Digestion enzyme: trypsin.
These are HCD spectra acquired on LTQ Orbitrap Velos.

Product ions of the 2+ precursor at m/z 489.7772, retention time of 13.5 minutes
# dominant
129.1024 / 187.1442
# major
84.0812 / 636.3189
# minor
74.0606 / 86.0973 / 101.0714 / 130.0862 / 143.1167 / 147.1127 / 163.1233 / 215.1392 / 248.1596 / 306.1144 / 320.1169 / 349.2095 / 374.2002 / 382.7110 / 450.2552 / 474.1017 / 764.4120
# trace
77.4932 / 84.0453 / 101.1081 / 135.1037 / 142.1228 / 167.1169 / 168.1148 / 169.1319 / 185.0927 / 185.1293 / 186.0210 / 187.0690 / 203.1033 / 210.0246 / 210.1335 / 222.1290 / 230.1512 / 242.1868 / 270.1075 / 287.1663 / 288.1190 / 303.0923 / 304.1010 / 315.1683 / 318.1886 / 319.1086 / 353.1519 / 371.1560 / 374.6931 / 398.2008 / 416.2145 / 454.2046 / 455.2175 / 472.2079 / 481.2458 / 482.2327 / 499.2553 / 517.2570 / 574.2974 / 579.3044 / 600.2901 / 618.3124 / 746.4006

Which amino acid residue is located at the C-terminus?
It is lysine (K).

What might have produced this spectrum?
TLKGETTTK (confidence 99%)

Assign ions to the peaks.
y1 = 147.1127, y2 = 248.1596, y3 = 349.2095, y4 = 450.2552, y5 = 579.3044, y6 = 636.3189, y7 = 764.4120, y7²⁺ = 382.7110, b2 = 215.1392, y1-H2O = 129.1024, y1-NH3 = 130.0862, y2-H2O = 230.1512, y6-H2O = 618.3124, y7-H2O = 746.4006, y7-NH3²⁺ = 374.2002, a1 = 74.0606, a2 = 187.1442, internal-TT-H2O = 185.0927, internal-TT = 203.1033, internal-LK = 242.1868, internal-GET-H2O = 270.1075, internal-GET = 288.1190, internal-KGE = 315.1683, internal-KGET = 416.2145, immonium E-H2O = 84.0453, immonium K-NH3 = 84.0812, immonium L/I = 86.0973, immonium K = 101.1081

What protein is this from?
Immunoglobulin G-binding protein G (spg, P06654, Streptococcus sp.), residues 307 to 315.

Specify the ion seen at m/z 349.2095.
m/z 349.2095 corresponds to y3, i.e. the last 3 residues (TTK), charge 1+.

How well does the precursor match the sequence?
Theoretical m/z = 489.7769, thus error = +0.5 ppm.